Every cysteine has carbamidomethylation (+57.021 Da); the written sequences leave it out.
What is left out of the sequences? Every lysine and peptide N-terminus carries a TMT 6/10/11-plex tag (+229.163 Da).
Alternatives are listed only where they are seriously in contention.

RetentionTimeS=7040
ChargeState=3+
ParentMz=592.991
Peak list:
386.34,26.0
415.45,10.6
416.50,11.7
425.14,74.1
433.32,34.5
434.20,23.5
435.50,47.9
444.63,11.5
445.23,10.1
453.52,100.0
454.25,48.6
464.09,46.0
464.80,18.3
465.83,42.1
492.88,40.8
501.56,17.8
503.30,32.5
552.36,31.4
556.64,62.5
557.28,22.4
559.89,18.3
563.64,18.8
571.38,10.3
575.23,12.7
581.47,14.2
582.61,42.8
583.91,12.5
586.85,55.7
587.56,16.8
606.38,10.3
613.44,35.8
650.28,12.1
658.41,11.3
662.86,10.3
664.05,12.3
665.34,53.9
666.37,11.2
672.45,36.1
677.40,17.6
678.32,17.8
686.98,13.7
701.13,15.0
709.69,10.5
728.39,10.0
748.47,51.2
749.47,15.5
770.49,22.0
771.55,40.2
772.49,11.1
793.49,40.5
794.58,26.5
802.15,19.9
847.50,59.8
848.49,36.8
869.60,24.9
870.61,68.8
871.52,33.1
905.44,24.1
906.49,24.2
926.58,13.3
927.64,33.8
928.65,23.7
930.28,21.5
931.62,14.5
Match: ATGFAAVHQLFTER
Probability correct: 0.99
Monoisotopic mass: 1775.9522 Da
Share of listed intensity explained: 29%
Bond coverage: 9 of 13
Protein: Bridge-like lipid transfer protein family member 1 (BLTP1, Q2LD37)
Location: 3757-3770
Stretches of unproven order: A1-F4, T12-E13
Matched peaks:
y4	552.36
y5	665.34
y6	793.49
y7(2+)	465.83
b4	606.38
b5	677.40
b6	748.47
b7	847.50
b8(2+)	492.88
b10(2+)	613.44
b11(2+)	686.98
b13(2+)	802.15
b7-H2O(2+)	415.45
y5 iso1	666.37
b6 iso1	749.47
y6 iso1	794.58
b7 iso1	848.49

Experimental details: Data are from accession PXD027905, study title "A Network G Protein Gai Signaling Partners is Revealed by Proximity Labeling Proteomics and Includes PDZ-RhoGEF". Species of origin: Homo sapiens. The protease used was trypsin. Measured on Orbitrap Fusion (CID). Low-resolution MS/MS; allow 0.5 m/z on fragment masses.